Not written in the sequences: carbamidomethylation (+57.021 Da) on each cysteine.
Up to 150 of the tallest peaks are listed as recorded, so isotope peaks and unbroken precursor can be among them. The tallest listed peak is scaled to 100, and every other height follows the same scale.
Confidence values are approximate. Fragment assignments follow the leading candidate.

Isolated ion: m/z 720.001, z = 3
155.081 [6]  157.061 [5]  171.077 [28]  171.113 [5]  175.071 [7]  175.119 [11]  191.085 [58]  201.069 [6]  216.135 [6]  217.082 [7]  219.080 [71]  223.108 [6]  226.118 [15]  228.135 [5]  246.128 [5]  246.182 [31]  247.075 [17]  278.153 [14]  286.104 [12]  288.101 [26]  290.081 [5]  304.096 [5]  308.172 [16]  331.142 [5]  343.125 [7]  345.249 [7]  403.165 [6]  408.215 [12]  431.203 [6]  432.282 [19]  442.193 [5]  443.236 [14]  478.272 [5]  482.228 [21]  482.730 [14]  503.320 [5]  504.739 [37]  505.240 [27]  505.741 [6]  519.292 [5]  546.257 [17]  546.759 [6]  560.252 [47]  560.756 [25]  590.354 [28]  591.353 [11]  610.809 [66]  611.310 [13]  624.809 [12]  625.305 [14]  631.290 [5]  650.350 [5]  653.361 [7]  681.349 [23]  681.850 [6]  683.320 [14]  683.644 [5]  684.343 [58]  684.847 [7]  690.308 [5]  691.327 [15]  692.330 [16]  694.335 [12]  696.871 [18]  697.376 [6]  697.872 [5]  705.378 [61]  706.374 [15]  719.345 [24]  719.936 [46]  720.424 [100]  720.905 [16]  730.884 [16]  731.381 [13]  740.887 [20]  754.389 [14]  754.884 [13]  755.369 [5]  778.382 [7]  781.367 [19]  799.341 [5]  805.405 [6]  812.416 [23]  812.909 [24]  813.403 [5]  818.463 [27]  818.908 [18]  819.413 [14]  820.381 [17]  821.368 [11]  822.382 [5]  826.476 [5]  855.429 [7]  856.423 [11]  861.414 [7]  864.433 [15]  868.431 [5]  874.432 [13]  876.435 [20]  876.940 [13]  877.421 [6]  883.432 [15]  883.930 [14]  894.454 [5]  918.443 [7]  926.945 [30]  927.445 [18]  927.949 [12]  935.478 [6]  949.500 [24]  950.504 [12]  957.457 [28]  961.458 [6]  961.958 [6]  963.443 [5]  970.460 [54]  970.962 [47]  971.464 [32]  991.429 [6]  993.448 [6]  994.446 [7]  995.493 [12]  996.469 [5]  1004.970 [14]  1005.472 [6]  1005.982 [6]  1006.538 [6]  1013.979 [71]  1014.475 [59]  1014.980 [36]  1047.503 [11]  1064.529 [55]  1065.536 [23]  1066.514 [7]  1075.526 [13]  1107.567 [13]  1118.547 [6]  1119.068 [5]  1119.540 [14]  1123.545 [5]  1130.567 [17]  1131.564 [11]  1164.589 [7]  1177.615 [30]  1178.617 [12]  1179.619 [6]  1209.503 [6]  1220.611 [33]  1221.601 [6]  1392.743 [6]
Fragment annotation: 246.182: y2 +VK, 345.249: y3 +V, 432.282: y4 +S, 503.320: y5 +A, 590.354: y6 +S, 705.378: y7 +D, 818.463: y8 +L, 949.500: y9 +M, 1064.529: y10 +D, 1177.615: y11 +I, 653.361: y12++ +K, 1392.743: y13 +S, 696.871: y13++, 754.389: y14++ +D, 818.908: y15++ +E, 883.432: y16++ +E, 926.945: y17++ +S, 970.460: y18++ +S, 1013.979: y19++ +S, 219.080: b2 +MS, 1209.503: b11, 1047.503: y10-NH3, 874.432: y16-H2O++, 918.443: y17-NH3++, 961.458: y18-H2O++, 1004.970: y19-H2O++, 201.069: b2-H2O, 288.101: b3-H2O, 191.085: a2, 157.061: internal SS-H2O, 175.071: internal SS, 216.135: internal SK, 217.082: internal SE, 247.075: internal DM, 591.353: y6 13C, 697.376: y13++ 13C, 697.872: y13++ 13C2, 754.884: y14++ 13C, 819.413: y15++ 13C, 883.930: y16++ 13C, 927.445: y17++ 13C, 927.949: y17++ 13C2, 950.504: y9 13C, 961.958: y18-H2O++ 13C, 970.962: y18++ 13C, 971.464: y18++ 13C2, 1005.472: y19-H2O++ 13C, 1005.982: y19-H2O++ 13C2, 1014.475: y19++ 13C, 1014.980: y19++ 13C2, 1065.536: y10 13C, 1178.617: y11 13C, 1179.619: y11 13C2
Candidates: {"MSSSEEDSKIDMLDSASVVK": "near certain, 99%"}
Elemental formula: C87H148N22O37S2
Calculated mass: 2156.9817 Da
Matched intensity: 45%
Cleavages seen: 18 of 19
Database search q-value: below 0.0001
Source protein: Tyrosine--tRNA ligase (NEMVEDRAFT_v1g217910, A7SV20)
Residues: 228-247
Taxon: Nematostella vectensis
Observed mass: 2156.981 Da
Residues whose order the peaks leave open: V19-K20

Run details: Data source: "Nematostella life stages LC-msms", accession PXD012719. Sample source (organism): Nematostella vectensis. Proteolysis: trypsin. The instrument was Q Exactive, and the fragmentation method was HCD.